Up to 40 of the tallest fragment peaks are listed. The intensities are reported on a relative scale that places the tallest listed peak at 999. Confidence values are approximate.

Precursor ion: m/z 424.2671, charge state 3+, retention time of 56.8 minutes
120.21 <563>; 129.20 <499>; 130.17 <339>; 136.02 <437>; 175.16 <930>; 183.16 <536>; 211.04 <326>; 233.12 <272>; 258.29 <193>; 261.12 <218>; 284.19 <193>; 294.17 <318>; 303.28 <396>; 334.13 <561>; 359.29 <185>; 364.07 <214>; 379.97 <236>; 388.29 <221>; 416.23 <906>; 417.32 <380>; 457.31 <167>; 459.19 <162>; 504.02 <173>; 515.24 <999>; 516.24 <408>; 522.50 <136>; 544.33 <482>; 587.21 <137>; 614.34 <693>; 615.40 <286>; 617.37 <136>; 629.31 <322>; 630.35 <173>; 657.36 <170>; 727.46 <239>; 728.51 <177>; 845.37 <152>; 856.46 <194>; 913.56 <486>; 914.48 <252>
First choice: PLFGEIVVIKR
ID confidence: firm
Mods: none | Chemical formula: C61H103N15O14 | Calculated monoisotopic mass: 1269.7809 Da | Error: -1.1 ppm | Backbone bonds with an ion: 10 of 10 | Neutral mass: 1269.779 Da
Annotated peaks: 175.16 is y1 +R, 303.28 is y2 +K, 416.23 is y3 +I, 515.24 is y4 +V, 258.29 is y4 2+, 614.34 is y5 +V, 727.46 is y6 +I, 364.07 is y6 2+, 856.46 is y7 +E, 913.56 is y8 +G, 457.31 is y8 2+, 587.21 is y10 2+ +LF, 211.04 is b2 +PL, 544.33 is b5 +FGE, 657.36 is b6 +I, 183.16 is a2, 120.21 is Imm-F, 516.24 is y4 isotope, 615.40 is y5 isotope, 914.48 is y8 isotope

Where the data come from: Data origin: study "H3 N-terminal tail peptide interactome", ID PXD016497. The sample is from Xenopus laevis. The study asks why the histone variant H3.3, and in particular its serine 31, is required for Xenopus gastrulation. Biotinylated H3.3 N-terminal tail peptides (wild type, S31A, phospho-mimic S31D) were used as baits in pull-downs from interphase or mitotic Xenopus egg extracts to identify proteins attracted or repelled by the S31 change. Sample conditions: material: egg extract; extract: biotinylated H3.3 N-terminal tail peptide pull-down, streptavidin beads. Cleavage enzyme: trypsin. The mass spectrometer used was Orbitrap Fusion, with HCD as the fragmentation method. Low-resolution MS/MS; allow 0.5 m/z on fragment masses.